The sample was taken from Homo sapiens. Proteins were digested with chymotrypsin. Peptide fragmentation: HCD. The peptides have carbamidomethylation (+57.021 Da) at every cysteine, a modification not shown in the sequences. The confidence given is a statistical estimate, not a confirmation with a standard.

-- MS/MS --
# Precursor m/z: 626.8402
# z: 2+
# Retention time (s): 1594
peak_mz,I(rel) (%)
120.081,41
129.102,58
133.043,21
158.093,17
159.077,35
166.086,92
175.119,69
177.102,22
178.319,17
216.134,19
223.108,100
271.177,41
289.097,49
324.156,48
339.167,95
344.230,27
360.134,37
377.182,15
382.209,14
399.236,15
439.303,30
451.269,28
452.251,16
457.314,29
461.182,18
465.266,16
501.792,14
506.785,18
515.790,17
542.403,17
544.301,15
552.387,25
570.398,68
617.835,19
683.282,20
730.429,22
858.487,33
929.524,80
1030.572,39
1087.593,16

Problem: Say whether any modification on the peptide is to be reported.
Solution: The answer is no.

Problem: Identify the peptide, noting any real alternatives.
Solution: KSKLICQATGF
Chance of being right: 0.99
Lower-ranked matches: nothing close

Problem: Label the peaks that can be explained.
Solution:
m/z 166.09: y1 +F
m/z 223.11: y2 +G
m/z 324.16: y3 +T
m/z 683.28: y6 +CQA
m/z 216.13: b2 +KS
m/z 344.23: b3 +K
m/z 457.31: b4 +L
m/z 570.40: b5 +I
m/z 730.43: b6 +C
m/z 858.49: b7 +Q
m/z 929.52: b8 +A
m/z 465.27: b8²⁺
m/z 1030.57: b9 +T
m/z 515.79: b9²⁺
m/z 1087.59: b10 +G
m/z 544.30: b10²⁺
m/z 377.18: y4-H2O
m/z 439.30: b4-H2O
m/z 552.39: b5-H2O
m/z 506.79: b9-H2O²⁺
m/z 542.40: a5
m/z 617.84: precursor-H2O²⁺
m/z 159.08: int. TG
m/z 289.10: int. CQ
m/z 360.13: int. CQA
m/z 461.18: int. CQAT
m/z 120.08: immonium F
m/z 133.04: immonium C(cam)

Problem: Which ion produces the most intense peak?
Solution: The signal at m/z 223.108 corresponds to y2, namely the last 2 residues (GF), charge 1+.